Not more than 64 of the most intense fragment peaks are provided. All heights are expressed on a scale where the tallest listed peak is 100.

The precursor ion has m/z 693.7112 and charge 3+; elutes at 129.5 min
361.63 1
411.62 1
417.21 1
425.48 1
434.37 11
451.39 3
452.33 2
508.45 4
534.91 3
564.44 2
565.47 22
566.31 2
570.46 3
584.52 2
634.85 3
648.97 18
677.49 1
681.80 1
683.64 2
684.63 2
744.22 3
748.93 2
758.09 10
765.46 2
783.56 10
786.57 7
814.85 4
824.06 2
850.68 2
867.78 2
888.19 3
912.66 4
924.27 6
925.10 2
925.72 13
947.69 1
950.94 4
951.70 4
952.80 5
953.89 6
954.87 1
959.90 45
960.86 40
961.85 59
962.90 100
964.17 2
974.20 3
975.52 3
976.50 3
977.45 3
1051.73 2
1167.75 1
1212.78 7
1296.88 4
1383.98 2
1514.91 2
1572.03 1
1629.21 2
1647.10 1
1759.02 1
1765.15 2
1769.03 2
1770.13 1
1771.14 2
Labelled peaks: 565.47 y3+ or b2+, 648.97 b7++, 434.37 y1-NH3+, 783.56 y5+, 758.09 y10++ or b9++, 786.57 b10++, 1212.78 y8-NH3+, 508.45 y2+, 1296.88 b7+, 912.66 y6+, 534.91 b5++, 451.39 y1+, 584.52 b6++, 1167.75 b6+
Best candidate: [TMTpro]-FLREW[Dioxidation]VESMGGK[TMTpro]
Confidence: 0.90
Mass error: +0.1 ppm
Share of listed intensity explained: 22%
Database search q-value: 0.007
Neutral mass: 2078.112 Da
Residues the ladder does not order: F1-W5, S8-G10

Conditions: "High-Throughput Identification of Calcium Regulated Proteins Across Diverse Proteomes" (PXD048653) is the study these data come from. Source species: Homo sapiens. Sample details: strain: HEK293T; material: cell lysate, soluble fraction after heating; treatment: thermal gradient 42-62 °C (PISA). Peptides were produced with trypsin as the protease. Acquisition details: instrument Orbitrap Eclipse, fragmentation CID. Fragment masses are of low resolution, good to about 0.5 m/z.